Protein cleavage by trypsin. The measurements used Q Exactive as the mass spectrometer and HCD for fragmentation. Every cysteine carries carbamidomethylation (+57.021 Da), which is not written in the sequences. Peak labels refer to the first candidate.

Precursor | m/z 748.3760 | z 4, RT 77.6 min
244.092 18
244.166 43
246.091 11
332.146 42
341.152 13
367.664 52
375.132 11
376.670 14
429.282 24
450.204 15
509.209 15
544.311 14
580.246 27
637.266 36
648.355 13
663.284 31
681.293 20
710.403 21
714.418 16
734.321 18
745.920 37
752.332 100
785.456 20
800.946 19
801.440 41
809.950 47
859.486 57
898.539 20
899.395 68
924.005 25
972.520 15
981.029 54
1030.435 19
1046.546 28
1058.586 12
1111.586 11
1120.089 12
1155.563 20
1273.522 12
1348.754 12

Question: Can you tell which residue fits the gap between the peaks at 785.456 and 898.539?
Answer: Peak-to-peak difference 113.083; matches leucine or isoleucine (L/I), residue mass 113.084.

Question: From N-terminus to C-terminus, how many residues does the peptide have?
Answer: It has 29 residues.

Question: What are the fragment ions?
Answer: NE internal = 244.092, y2 = 244.166, MN internal = 246.091, b7-H2O^2 = 332.146, b7^2 = 341.152, b8-H2O^2 = 367.664, MNE internal = 375.132, b8^2 = 376.670, y4 = 429.282, b9^2 = 450.204, b5 = 509.209, y5 = 544.311, b6 = 580.246, b12^2 = 637.266, b7-H2O = 663.284, b7 = 681.293, y14^2 = 710.403, y7 = 714.418, b8-H2O = 734.321, y15^2 = 745.920, b8 = 752.332, y8 = 785.456, y16-H2O^2 = 800.946, y16-NH3^2 = 801.440, y16^2 = 809.950, y17^2 = 859.486, y9 = 898.539, b9 = 899.395, y18^2 = 924.005, y19-NH3^2 = 972.520, y19^2 = 981.029, b10 = 1030.435, y20^2 = 1046.546, y21^2 = 1120.089, b12 = 1273.522, y13 = 1348.754

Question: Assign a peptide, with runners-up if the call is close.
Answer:
1. HEAGNATAFMNEVQAAAEHLLAAVDGKPK | 99%

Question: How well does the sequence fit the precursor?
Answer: The expected m/z is 748.3752, making the error +1.1 ppm.

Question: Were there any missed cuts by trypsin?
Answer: No missed sites.